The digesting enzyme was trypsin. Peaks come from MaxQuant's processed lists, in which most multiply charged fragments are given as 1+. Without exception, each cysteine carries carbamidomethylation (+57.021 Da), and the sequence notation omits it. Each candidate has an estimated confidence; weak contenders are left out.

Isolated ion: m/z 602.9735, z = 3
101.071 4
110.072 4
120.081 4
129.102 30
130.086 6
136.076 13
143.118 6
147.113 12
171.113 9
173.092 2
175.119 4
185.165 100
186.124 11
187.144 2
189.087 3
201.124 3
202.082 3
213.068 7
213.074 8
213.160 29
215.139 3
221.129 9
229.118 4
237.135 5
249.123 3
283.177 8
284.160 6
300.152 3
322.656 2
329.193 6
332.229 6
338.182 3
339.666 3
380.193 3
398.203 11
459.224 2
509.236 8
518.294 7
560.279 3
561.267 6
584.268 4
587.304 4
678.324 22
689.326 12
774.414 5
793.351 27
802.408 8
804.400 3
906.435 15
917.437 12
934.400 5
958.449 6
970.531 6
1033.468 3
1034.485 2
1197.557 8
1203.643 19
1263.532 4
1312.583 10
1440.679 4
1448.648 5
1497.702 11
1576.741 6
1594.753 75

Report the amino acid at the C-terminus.
Lysine, i.e. K.

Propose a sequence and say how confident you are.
{"LVPGKDYQIDCGEGKK": "near certain"}

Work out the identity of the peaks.
mz,ion
147.113,y1 +K
332.229,y3 +GK
518.294,y5 +GE
678.324,y6 +C
339.666,y6 2+
793.351,y7 +D
906.435,y8 +I
1034.485,y9 +Q
1197.557,y10 +Y
1312.583,y11 +D
1440.679,y12 +K
1497.702,y13 +G
1594.753,y14 +P
213.160,b2 +LV
129.102,y1-H2O
130.086,y1-NH3
509.236,y9-NH3 2+
1576.741,y14-H2O
185.165,a2
186.124,internal GK
201.124,internal ID-CO
229.118,internal ID
283.177,internal PGK
398.203,internal PGKD
561.267,internal PGKDY
689.326,internal PGKDYQ
101.071,immonium Q
136.076,immonium Y

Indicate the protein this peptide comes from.
Poly(U)-specific endoribonuclease-B (LOC104225777, A0A1U7WBC2, Nicotiana sylvestris), residues 178 to 193 (other genes whose proteins hold it: 2).

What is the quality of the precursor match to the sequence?
Against the calculated m/z of 602.9733, the error is +0.3 ppm.

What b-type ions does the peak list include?
b2.